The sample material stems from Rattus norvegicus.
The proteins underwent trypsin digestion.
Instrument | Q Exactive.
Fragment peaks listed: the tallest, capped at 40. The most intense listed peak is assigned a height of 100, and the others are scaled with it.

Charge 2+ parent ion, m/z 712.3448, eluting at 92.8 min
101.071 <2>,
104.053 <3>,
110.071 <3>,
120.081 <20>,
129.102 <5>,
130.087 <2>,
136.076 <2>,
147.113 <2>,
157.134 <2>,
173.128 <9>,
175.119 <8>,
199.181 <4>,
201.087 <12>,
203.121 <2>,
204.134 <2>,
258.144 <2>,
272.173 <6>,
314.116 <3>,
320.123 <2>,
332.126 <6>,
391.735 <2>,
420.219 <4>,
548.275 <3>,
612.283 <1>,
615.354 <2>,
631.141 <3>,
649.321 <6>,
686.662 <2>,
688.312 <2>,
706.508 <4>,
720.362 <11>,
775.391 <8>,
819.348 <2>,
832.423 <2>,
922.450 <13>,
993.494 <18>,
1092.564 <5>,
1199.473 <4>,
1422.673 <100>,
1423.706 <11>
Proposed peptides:
- EAMVAFC(cam)NAAIAR | confident, 99%
Precursor error: +0.2 ppm | Explained intensity: 33% | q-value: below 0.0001 | Taxon: Rattus norvegicus | Measured neutral mass: 1422.675 Da | Residues the ladder does not order: E1-A2, N8-A12
Peak assignments: {"immonium M": 104.053, "immonium F": 120.081, "y1": 175.119, "b2": 201.087, "b3-H2O": 314.116, "b3": 332.126, "y6": 615.354, "y7": 775.391, "y8": 922.450, "y9": 993.494, "y10": 1092.564}